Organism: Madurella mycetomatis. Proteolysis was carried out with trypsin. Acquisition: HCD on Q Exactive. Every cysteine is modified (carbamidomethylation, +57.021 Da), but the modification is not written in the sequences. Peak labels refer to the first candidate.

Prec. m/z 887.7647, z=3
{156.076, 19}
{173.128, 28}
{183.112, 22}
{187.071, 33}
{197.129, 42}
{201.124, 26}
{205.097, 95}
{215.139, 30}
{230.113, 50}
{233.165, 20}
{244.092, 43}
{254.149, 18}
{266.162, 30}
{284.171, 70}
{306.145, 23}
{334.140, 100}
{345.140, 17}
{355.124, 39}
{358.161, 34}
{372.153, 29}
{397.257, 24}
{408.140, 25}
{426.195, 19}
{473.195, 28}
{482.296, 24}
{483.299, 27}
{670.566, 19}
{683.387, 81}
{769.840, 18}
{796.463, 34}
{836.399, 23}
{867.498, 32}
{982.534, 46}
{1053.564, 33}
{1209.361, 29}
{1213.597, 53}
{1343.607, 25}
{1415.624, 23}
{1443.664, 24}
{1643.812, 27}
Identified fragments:
ion	m/z
y2	284.171
y3	397.257
y6	683.387
y7	796.463
y8	867.498
y9	982.534
y10	1053.564
y11	1213.597
y13	1443.664
y15	1643.812
b2	205.097
b3	334.140
y2-H2O	266.162
a3	306.145
internal VT-CO	173.128
internal VT-H2O	183.112
internal GE	187.071
internal IT-H2O	197.129
internal VT	201.124
internal IT	215.139
internal TQ	230.113
internal QD	244.092
internal TQD	345.140
internal QDQ	372.153
internal TQDQ	473.195
Leading candidate: FGEITQDQVTVTECADALSQALHK
Chance of being right: 99%
Theoretical neutral mass: 2660.2752 Da | Mass error: -1.1 ppm | Explained intensity: 74% | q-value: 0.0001 | Protein: assimilatory sulfite reductase (NADPH) (MMYC01_200083, A0A150ASP1) | Position in protein: 583-606 | Protein's organism: Madurella mycetomatis | Precursor neutral mass: 2660.272 Da